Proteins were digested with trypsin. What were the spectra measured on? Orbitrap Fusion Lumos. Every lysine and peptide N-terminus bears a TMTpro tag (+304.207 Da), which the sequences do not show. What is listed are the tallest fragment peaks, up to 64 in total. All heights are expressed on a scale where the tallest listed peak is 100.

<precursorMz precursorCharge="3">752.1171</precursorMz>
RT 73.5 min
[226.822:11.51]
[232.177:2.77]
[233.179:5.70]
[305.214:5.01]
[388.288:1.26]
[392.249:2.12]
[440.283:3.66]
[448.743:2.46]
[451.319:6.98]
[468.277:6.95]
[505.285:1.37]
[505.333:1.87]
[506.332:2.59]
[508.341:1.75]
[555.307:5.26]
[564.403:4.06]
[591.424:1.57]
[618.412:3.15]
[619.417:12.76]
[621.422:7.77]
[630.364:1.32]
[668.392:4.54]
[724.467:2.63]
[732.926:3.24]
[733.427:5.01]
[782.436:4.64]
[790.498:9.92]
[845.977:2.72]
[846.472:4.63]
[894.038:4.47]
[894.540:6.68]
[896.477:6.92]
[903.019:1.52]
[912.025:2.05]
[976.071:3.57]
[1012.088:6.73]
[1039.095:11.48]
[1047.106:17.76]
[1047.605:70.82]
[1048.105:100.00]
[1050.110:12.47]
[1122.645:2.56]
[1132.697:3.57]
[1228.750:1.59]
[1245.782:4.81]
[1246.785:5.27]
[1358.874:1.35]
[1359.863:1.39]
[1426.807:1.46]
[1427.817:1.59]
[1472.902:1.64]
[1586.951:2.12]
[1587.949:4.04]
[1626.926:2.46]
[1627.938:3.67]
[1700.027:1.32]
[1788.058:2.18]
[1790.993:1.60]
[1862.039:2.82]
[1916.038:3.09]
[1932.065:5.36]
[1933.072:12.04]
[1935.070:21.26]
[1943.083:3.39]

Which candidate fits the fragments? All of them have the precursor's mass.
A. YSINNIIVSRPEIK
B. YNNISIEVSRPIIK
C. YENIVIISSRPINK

A - YSINNIIVSRPEIK. The b and y ions that match come to 18 for A, 8 for B and 3 for C.

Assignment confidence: confident, 99%
Fragment assignments: 305.21 (cleaved tag); 440.28 (a(1)); 451.32 (y(1)); 468.28 (b(1)); 555.31 (b(2)); 564.40 (y(2)); 668.39 (b(3)); 732.93 (b(10)^2); 733.43 (b(10)^2 M+1); 782.44 (b(4)); 790.50 (y(4)); 845.98 (b(12)^2); 846.47 (b(12)^2 M+1); 894.04 (y(13)^2); 894.54 (y(13)^2 M+1); 896.48 (b(5)); 1122.65 (b(7)); 1132.70 (y(7)); 1228.75 (y(8)-NH3); 1245.78 (y(8)); 1246.79 (y(8) M+1); 1358.87 (y(9)); 1472.90 (y(10)); 1586.95 (y(11)); 1587.95 (y(11) M+1); 1700.03 (y(12))